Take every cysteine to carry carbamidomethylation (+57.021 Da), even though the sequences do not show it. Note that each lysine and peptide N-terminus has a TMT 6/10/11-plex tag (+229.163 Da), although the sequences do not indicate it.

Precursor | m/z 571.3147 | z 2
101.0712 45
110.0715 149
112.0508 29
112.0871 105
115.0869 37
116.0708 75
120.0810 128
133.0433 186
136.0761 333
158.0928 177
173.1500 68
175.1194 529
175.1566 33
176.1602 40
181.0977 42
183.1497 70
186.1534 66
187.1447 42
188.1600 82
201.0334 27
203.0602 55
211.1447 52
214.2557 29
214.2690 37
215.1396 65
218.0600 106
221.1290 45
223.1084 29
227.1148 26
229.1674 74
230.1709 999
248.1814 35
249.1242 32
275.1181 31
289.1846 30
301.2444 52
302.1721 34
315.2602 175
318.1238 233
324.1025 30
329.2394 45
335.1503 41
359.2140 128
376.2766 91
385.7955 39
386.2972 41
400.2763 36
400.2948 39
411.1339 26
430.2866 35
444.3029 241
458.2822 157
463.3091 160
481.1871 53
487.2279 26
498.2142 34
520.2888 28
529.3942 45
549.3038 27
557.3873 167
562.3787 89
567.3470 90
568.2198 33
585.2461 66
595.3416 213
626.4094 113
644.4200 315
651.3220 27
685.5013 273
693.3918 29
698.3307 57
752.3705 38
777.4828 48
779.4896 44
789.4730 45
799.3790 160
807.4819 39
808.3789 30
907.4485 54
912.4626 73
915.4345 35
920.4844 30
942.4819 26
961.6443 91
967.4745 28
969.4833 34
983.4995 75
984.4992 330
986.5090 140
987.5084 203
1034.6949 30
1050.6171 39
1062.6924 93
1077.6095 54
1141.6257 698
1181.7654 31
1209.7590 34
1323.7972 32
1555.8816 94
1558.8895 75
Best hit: LTISYCR
P(correct): 99%
Chemical formula: C47[13C]4H85N12[15N]O14S | Explained intensity: 50% | Cleavages seen: 6 of 6 | Organism: Homo sapiens | Precursor neutral mass: 1140.615 Da
Peaks accounted for:
ion	m/z
R-NH3 immonium	112.0871
C(cam) immonium	133.0433
Y immonium	136.0761
y_1-NH3	158.0928
y_1	175.1194
intact tag	230.1709
int(TIS)	302.1721
a_1	315.2602
y_2-NH3	318.1238
y_2	335.1503
int(SYC)	411.1339
b_2	444.3029
y_3-NH3	481.1871
y_3	498.2142
a_3	529.3942
b_3	557.3873
y_4-NH3	568.2198
y_4	585.2461
b_4-H2O	626.4094
b_4	644.4200
y_5	698.3307
a_5	779.4896
b_5-H2O	789.4730
y_6	799.3790
b_5	807.4819
parent	1141.6257

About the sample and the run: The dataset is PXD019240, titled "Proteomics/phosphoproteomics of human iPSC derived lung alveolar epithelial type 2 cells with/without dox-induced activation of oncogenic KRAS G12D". Species sampled: Homo sapiens. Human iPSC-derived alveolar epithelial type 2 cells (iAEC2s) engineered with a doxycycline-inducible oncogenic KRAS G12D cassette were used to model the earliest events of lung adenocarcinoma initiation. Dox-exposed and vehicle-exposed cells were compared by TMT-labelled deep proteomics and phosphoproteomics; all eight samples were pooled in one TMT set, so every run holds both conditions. Conditions of this sample: strain: iPSC line with NKX2-1 GFP and SFTPC tdTomato reporters; material: iPSC-derived alveolar epithelial type 2 cells; genotype: doxycycline-inducible KRAS G12D in AAVS1; extract: whole proteome; tmt mix: doxycycline vs vehicle. Proteins were subjected to digestion with trypsin. What were the spectra measured on? Q Exactive HF-X. The software merged each recognised isotope cluster into one peak at charge 1.